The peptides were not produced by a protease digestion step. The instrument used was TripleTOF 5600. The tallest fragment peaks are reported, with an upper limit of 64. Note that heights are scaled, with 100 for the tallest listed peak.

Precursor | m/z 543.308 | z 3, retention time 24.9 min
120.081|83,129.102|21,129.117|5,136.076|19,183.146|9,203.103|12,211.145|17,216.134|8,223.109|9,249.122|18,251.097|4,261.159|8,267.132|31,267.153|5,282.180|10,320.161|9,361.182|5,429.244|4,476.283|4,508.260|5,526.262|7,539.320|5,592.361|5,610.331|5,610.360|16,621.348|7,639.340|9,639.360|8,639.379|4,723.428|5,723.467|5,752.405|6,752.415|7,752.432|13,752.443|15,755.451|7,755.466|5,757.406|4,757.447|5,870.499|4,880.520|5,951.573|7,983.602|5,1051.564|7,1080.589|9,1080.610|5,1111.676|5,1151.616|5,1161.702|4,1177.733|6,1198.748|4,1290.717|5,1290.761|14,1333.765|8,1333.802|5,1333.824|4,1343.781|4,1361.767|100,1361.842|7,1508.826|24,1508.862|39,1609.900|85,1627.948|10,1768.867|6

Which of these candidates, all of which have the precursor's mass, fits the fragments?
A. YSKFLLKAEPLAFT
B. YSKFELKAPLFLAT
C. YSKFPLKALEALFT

YSKFLLKAEPLAFT, labeled A. Matches (b and y ions) = 12 for A, 3 for B and 5 for C.

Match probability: 0.99
Peaks accounted for:
* 1361.77 = b12+
* 120.08 = imm. F
* 1508.86 = b13+
* 267.13 = y2+
* 136.08 = imm. Y
* 249.12 = y2-H2O+
* 211.15 = int. PL
* 1290.76 = b11+
* 752.43 = b6+
* 282.18 = int. PLA
* 183.15 = int. PL-CO
* 320.16 = y3-H2O+
* 223.11 = a2+
* 216.13 = int. SK
* 639.36 = b5+
* 1333.77 = a12+
* 261.16 = int. FL
* 526.26 = b4+
* 621.35 = b5-H2O+
* 951.57 = b8+
* 1080.61 = b9+
* 880.52 = b7+
* 508.26 = b4-H2O+
* 361.18 = b3-H2O+
* 476.28 = b8++
* 429.24 = int. PLAF
* 251.10 = b2+
* 1343.78 = b12-H2O+